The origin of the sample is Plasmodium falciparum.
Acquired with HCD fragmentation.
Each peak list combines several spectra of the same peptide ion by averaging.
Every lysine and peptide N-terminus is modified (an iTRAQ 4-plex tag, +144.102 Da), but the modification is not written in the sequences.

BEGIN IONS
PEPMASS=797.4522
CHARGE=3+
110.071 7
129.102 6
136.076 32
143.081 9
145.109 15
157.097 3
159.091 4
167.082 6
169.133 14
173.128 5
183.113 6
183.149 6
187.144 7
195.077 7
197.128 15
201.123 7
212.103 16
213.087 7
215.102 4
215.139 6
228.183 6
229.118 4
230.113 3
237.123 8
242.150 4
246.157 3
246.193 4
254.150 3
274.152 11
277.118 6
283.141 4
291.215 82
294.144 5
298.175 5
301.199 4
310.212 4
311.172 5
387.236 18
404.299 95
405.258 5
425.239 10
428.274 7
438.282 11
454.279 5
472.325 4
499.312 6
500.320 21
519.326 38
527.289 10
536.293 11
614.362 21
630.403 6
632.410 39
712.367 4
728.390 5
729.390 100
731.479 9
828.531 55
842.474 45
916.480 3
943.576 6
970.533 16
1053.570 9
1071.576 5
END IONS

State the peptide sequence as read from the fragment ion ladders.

With m/z 797.4522 and charge 3+, the precursor has a neutral mass of 2389.335 Da.

y ions, from the C-terminus, starting at water plus a proton (19.018):
y1 291.215: +272.197 = K(+144.10)
y2 404.299: +113.084 = L/I
y3 519.326: +115.027 = D
y4 632.410: +113.084 = L/I
y5 731.479: +99.069 = V
y6 828.531: +97.052 = P
How far from the last y ion to MH+? 1561.81 = an open gap

b series, N-terminal end first, starting from the mass of a proton (1.007):
b1 274.152: +273.145 = E with the terminal +144.10
b2 387.236: +113.084 = L/I
b3 500.320: +113.084 = L/I
b4 614.362: +114.042 = N
b5 729.390: +115.028 = D
b6 842.474: +113.084 = L/I
b7 970.533: +128.059 = Q
b8 1071.576: +101.043 = T

Given the precursor mass, the b ion at 1071.576 and the y ion at 828.531 break bonds that are 491.24 apart: an open gap

These steps get as far as ELLNDLQT(491.24 Da)PVLDLK, leaving the gaps open. Mass does not tell L from I, so L stands for either.

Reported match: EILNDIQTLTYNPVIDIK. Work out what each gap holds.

The gap of 491.24 is LTYN, calculated 491.238.
Total: 2389.335 Da calculated, 2389.335 Da from the precursor.

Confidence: near certain
Marked peaks: 136.076 [imm Y], 145.109 [cleaved tag], 169.133 [internal PV-CO], 187.144 [internal TL-CO], 197.128 [internal PV], 201.123 [internal DI-CO], 212.103 [internal NP], 215.139 [internal TL], 229.118 [internal DI], 230.113 [internal QT], 242.150 [internal IQ], 246.157 [a1+], 274.152 [b1+], 291.215 [y1+], 310.212 [internal PVI], 311.172 [internal NPV], 387.236 [b2+], 404.299 [y2+], 425.239 [internal PVID], 472.325 [a3+], 500.320 [b3+], 519.326 [y3+], 614.362 [b4+], 632.410 [y4+], 712.367 [b5-NH3+], 729.390 [b5+], 731.479 [y5+], 828.531 [y6+], 842.474 [b6+], 970.533 [b7+], 1053.570 [b8-H2O+], 1071.576 [b8+]